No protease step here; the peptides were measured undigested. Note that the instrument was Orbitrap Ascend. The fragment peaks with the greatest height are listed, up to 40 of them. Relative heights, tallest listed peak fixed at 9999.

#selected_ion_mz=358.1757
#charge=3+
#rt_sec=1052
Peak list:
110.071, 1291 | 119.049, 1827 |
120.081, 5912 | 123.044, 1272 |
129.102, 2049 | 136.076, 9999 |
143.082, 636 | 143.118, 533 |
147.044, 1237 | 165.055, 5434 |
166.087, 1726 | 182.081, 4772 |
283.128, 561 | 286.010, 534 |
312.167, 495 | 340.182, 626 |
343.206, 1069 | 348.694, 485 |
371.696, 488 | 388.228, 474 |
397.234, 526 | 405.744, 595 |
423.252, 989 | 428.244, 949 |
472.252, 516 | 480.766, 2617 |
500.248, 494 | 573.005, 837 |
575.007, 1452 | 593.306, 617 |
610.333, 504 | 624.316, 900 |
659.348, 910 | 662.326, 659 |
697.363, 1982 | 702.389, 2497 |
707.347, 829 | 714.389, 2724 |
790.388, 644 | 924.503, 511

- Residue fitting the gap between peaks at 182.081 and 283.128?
  Subtraction gives 101.047, which matches the residue mass of threonine (T) (101.048).

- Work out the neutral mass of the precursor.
  It is 1071.505 Da, since (m/z − 1.00728) × 3 gives that value.

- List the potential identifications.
  KKNNSSMTY
Probability: 99%

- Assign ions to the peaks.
  182.081 (y1), 283.128 (y2), 129.102 (b2^2+), 659.348 (b6), 790.388 (b7), 136.076 (Y immonium)

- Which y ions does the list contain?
  y1 and y2.

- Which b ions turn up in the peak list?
  b2, b6 and b7.

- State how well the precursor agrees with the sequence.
  The calculated value is m/z 358.1746, and the resulting error is +3.1 ppm.

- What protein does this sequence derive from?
  ETS homologous factor (EHF, Q9NZC4), residues 252 to 260.